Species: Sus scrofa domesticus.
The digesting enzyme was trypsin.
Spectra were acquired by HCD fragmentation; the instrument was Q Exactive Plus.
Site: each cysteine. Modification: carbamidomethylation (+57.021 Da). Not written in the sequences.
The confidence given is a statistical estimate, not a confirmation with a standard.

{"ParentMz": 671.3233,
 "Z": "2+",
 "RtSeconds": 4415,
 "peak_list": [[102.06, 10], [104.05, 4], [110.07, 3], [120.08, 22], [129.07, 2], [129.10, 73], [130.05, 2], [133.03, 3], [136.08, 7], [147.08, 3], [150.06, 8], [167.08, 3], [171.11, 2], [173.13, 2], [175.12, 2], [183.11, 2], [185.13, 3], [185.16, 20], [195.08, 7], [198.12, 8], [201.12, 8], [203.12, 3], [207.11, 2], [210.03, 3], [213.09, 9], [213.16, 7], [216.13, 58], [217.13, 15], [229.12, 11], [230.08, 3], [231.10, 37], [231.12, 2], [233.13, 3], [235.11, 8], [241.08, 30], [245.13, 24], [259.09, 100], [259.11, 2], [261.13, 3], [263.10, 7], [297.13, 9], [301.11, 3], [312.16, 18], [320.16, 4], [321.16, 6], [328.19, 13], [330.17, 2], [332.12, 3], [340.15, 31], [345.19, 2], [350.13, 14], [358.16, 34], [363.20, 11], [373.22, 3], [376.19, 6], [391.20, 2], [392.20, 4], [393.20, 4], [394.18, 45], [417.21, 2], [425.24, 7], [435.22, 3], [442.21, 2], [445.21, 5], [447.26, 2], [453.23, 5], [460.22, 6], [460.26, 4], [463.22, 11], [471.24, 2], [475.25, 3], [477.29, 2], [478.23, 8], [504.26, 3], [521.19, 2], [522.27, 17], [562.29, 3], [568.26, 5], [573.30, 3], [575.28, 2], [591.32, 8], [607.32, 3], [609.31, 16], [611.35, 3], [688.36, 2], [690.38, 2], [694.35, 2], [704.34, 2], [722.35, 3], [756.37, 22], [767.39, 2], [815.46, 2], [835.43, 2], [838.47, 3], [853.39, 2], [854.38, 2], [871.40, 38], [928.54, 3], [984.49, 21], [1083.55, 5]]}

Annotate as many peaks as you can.
102.06  a1
104.05  immonium M
120.08  immonium F
150.06  y1
185.16  VI-CO internal
198.12  SK-H2O internal
201.12  EV-CO internal
207.11  FS-CO internal
213.16  VI internal
216.13  SK internal
217.13  PF-CO internal
229.12  EV internal
231.10  a2
235.11  FS internal
241.08  b2-H2O
245.13  PF internal
259.09  b2
263.10  DF internal
297.13  y2
328.19  VID internal
330.17  a3
332.12  DFS-H2O internal
340.15  b3-H2O
345.19  FSK-H2O internal
350.13  DFS internal
358.16  b3
363.20  FSK internal
373.22  KPF internal
376.19  IDF internal
394.18  y3
453.23  b4-H2O
460.26  FSKP internal
463.22  IDFS internal
471.24  b4
475.25  VIDF internal
478.23  DFSK internal
504.26  y4-H2O
522.27  y4
568.26  b5-H2O
609.31  y5
756.37  y6
853.39  y7-H2O
854.38  y7-NH3
871.40  y7
984.49  y8
1083.55  y9

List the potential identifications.
EEVIDFSKPFM
Match confidence: very high, 99%
Next best: none close

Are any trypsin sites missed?
None.

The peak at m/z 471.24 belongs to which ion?
m/z 471.24 is labelled b4, which refers to the first 4 residues (EEVI), charge 1+.

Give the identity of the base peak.
m/z 259.09 represents b2, namely the first 2 residues (EE), charge 1+.